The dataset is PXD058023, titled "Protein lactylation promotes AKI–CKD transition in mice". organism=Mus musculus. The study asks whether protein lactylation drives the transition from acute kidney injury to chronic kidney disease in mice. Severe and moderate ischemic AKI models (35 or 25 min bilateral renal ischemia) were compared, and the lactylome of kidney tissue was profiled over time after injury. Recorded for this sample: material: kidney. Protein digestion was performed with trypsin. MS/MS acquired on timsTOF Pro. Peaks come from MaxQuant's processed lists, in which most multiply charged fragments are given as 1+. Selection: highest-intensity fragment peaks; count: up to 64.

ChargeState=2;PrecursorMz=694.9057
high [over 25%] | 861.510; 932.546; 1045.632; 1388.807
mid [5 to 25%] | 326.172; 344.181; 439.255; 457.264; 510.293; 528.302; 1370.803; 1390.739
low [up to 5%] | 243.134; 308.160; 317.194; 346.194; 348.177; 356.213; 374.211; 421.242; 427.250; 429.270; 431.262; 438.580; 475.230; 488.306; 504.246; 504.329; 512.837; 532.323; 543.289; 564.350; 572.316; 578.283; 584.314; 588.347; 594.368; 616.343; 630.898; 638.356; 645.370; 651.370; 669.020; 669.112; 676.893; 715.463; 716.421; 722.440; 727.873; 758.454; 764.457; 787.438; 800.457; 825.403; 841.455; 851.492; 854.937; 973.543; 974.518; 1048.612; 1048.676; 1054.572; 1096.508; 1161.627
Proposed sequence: EK(+86.04)LAPLYELVK (90%)
PTMs: hydroxyisobutyrylation on K2
Calculated mass: 1387.7963 Da
Precursor mass error: +0.4 ppm
Intensity explained: 78%
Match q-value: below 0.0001
From protein: Complement component C7 (C7, D3YXF5)
Protein's organism: Mus musculus
Order not shown by the fragments: E1-K2, E8-L9, V10-K11
Assigned peaks: 243.134 is EL internal | 326.172 is b(2)-H2O+ | 344.181 is b(2)+ | 374.211 is y(6)-NH3++ | 429.270 is a(3)+ | 431.262 is y(7)++ | 439.255 is b(3)-H2O+ | 457.264 is b(3)+ | 488.306 is y(4)+ | 510.293 is b(4)-H2O+ | 528.302 is b(4)+ | 572.316 is b(9)++ | 651.370 is y(5)+ | 764.457 is y(6)+ | 861.510 is y(7)+ | 932.546 is y(8)+ | 1045.632 is y(9)+ | 1388.807 is parent+